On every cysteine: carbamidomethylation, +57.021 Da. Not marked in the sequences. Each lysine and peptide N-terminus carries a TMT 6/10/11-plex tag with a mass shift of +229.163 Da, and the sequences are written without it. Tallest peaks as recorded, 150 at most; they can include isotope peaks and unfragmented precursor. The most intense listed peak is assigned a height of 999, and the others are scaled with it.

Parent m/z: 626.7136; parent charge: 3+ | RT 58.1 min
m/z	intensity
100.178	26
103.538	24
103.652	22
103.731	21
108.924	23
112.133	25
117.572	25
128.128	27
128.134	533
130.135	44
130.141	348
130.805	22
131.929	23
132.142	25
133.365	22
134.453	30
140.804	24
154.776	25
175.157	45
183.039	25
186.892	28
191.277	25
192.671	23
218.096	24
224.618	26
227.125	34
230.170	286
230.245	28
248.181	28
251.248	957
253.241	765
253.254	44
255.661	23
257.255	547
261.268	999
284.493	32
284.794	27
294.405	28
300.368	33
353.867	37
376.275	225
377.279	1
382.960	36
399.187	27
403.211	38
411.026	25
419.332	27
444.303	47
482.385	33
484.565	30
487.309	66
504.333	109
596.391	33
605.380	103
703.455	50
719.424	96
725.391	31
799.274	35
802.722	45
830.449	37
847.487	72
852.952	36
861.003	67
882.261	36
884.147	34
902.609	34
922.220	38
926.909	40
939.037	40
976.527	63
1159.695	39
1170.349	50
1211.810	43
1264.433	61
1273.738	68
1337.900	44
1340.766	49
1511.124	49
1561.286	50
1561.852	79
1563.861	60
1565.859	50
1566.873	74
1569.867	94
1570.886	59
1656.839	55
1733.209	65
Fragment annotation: 376.275 -> y1 +K, 504.333 -> y2 +Q, 605.380 -> y3 +T, 719.424 -> y4 +N, 847.487 -> y5 +Q, 976.527 -> y6 +E, 902.609 -> b4, 1159.695 -> b6 +EQ, 1273.738 -> b7 +N, 487.309 -> y2-NH3, 830.449 -> y5-NH3, 230.170 -> whole tag, 128.128 -> tag reporter, 128.134 -> tag reporter, 130.135 -> tag reporter, 130.141 -> tag reporter, 377.279 -> y1 isotope
Rank 1: TKLTEQNTQK (very likely)
PTMs: only the fixed ones
Chemical formula: C73[13C]12H147N18[15N]3O25
Intensity explained: 27%
Cleavages seen: 6 of 9
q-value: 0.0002
Neutral mass: 1877.119 Da
Order not fixed by the main ion series: T1-T4

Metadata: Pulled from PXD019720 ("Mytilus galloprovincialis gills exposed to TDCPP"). This sample is of Mytilus galloprovincialis origin. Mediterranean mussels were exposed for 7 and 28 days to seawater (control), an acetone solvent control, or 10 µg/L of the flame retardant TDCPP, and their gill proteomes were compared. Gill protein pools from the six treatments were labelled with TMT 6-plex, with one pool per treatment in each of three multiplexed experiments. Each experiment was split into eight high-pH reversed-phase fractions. The sample: run type: fraction series; material: gills; mixed conditions: control, solvent control (acetone) and TDCPP 10 µg/L at 7 and 28 days; extract: high pH reversed-phase peptide fraction; fraction: fraction 6. The digestion used trypsin. Spectrometer: LTQ Orbitrap Elite.